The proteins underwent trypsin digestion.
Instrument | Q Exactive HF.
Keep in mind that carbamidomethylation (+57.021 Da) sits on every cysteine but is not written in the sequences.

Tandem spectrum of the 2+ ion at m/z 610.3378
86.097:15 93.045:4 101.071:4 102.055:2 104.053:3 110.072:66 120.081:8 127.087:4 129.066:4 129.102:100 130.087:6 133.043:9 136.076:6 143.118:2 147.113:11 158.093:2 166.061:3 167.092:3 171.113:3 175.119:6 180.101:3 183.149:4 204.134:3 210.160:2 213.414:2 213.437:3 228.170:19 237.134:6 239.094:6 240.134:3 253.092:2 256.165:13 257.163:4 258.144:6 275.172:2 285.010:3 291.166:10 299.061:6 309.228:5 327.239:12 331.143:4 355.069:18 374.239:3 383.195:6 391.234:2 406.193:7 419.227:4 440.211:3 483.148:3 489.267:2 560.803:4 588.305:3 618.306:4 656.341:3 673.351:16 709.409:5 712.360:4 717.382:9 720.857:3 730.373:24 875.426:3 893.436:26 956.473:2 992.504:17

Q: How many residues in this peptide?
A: Peptide length = 12 residues.

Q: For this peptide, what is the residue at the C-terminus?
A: Residue: lysine (K).

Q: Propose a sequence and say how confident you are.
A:
* VKVYGPGLDSGK (confident, 99%)

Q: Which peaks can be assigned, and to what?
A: 86.10 is immonium L/I, 129.10 is y1-H2O, 130.09 is y1-NH3, 136.08 is immonium Y, 147.11 is y1, 204.13 is y2, 210.16 is b2-H2O, 228.17 is b2, 291.17 is y3, 309.23 is b3-H2O, 327.24 is b3, 383.20 is internal-PGLD, 391.23 is internal-KVY, 406.19 is y4, 560.80 is y11 2+, 673.35 is y7, 712.36 is y8-H2O, 730.37 is y8, 875.43 is y9-H2O, 893.44 is y9, 992.50 is y10

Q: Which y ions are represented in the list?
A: y1, y2, y3, y4, y7, y8, y9, y10 and y11.

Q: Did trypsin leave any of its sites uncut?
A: After K2; 1 in total.

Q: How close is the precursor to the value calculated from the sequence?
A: The mass error is +0.2 ppm, as the calculated m/z is 610.3377.

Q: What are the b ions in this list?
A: b2 and b3.